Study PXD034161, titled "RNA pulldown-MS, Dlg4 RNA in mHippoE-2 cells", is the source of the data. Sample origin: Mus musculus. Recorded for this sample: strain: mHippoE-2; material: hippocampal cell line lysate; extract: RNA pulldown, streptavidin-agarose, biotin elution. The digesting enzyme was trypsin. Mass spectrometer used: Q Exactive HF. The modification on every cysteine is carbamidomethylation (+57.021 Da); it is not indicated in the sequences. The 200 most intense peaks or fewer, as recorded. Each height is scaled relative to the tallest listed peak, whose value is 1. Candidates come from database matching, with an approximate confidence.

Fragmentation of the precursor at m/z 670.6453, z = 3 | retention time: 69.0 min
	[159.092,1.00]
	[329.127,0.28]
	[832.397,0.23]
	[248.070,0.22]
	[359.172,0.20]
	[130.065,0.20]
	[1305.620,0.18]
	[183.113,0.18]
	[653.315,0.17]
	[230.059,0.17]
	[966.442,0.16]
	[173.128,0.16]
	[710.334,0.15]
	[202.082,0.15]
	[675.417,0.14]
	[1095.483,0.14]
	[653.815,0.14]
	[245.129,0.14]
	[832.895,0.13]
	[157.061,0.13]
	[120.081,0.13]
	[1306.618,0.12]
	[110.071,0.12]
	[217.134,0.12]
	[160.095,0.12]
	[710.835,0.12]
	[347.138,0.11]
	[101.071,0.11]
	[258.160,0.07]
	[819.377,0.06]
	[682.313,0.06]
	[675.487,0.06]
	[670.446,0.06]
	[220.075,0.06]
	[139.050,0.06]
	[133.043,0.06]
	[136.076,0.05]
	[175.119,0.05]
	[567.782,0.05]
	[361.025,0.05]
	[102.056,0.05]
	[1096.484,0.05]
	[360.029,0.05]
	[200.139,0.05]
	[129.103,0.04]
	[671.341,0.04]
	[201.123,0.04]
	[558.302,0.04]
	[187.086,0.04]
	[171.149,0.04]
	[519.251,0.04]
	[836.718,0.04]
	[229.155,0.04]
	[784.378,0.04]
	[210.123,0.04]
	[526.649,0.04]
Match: CSVPFNPIEFHYENTR
Match probability: 99%
Calculated monoisotopic mass: 2008.9101 Da; Matched intensity: 53%; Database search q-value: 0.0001; Source protein: Nuclear RNA export factor 1 (Nxf1, Q99JX7); Residues: 142-157; Measured neutral mass: 2008.914 Da
Fragment matches: 102.056 imm. E | 110.071 imm. H | 120.081 imm. F | 133.043 a1 | 136.076 imm. Y | 175.119 y1 | 217.134 internal PF-CO | 220.075 a2 | 230.059 b2-H2O | 245.129 internal PF | 248.070 b2 | 329.127 b3-H2O | 347.138 b3 | 359.172 internal PFN | 519.251 y4 | 653.315 y10^2+ | 653.815 y10^2+ M+1 | 682.313 y5 | 710.334 y11^2+ | 710.835 y11^2+ M+1 | 819.377 y6 | 832.397 y13^2+ | 832.895 y13^2+ M+1 | 966.442 y7 | 1095.483 y8 | 1096.484 y8 M+1 | 1305.620 y10 | 1306.618 y10 M+1